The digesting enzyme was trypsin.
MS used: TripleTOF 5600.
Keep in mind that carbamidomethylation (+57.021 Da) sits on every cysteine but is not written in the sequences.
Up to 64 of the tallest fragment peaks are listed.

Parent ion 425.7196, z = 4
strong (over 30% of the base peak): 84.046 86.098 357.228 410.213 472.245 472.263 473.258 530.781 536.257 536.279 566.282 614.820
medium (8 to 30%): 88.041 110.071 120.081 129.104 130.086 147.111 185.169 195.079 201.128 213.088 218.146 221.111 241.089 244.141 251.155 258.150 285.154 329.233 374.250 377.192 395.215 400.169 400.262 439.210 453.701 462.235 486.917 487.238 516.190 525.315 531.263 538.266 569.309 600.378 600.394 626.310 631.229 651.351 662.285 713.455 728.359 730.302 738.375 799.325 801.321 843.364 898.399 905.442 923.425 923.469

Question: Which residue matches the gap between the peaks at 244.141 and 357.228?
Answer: The match is leucine or isoleucine (L/I): gap 113.087, residue mass 113.084.

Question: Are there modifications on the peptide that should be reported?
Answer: No, none.

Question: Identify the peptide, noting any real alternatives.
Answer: RSLDPADERDDVLAK
Confidence in the match: 0.99

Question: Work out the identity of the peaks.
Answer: 84.046: immonium E-H2O, 86.098: immonium L/I, 88.041: immonium D, 129.104: y1-H2O, 130.086: y1-NH3, 147.111: y1, 218.146: y2, 244.141: b2, 285.154: b5++, 329.233: a3, 357.228: b3, 410.213: y11+++, 472.245: b4, 473.258: y8++, 566.282: y10++, 569.309: b5, 614.820: y11++

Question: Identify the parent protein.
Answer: Transcriptional repressor p66-beta (GATAD2B, Q8WXI9), residues 16 to 30.